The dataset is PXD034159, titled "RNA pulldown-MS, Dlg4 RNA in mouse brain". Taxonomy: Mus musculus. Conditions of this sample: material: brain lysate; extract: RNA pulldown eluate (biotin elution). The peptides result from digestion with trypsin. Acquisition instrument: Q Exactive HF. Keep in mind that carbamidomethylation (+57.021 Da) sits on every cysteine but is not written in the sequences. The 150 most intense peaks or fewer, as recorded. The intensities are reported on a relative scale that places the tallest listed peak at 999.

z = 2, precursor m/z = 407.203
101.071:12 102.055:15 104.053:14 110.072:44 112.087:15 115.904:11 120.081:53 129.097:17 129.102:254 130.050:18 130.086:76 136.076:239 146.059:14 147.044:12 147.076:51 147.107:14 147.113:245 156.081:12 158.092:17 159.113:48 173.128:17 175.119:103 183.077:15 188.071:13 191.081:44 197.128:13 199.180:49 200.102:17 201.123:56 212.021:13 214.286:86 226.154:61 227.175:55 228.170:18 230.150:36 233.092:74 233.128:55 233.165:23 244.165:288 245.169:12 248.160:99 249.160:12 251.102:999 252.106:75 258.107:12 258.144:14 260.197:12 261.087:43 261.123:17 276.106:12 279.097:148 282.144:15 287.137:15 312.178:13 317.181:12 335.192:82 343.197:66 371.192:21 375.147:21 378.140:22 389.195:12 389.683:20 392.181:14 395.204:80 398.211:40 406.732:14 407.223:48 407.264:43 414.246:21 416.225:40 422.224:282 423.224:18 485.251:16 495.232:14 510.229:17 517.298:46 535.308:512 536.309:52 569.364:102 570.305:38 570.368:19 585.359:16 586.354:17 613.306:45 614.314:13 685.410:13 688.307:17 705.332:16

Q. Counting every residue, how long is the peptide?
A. 7 residues in total.

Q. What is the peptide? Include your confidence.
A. DYLSSTK
Reliability: 99%

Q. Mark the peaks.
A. 129.102 (y1-H2O), 130.086 (y1-NH3), 136.076 (imm Y), 147.113 (y1), 173.128 (int LS-CO), 201.123 (int LS), 230.150 (y2-H2O), 248.160 (y2), 251.102 (a2), 252.106 (a2 iso1), 261.087 (b2-H2O), 279.097 (b2), 317.181 (y3-H2O), 335.192 (y3), 392.181 (b3), 422.224 (y4), 423.224 (y4 iso1), 517.298 (y5-H2O), 535.308 (y5), 536.309 (y5 iso1)

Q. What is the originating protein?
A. Reticulon-3 (Rtn3, Q9ES97), residues 403 to 409.

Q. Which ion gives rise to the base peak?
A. That's a2 at m/z 251.102, in other words the first 2 residues (DY), charge 1+, minus CO.

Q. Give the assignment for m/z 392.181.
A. m/z 392.181 is labelled b3, which refers to the first 3 residues (DYL), charge 1+.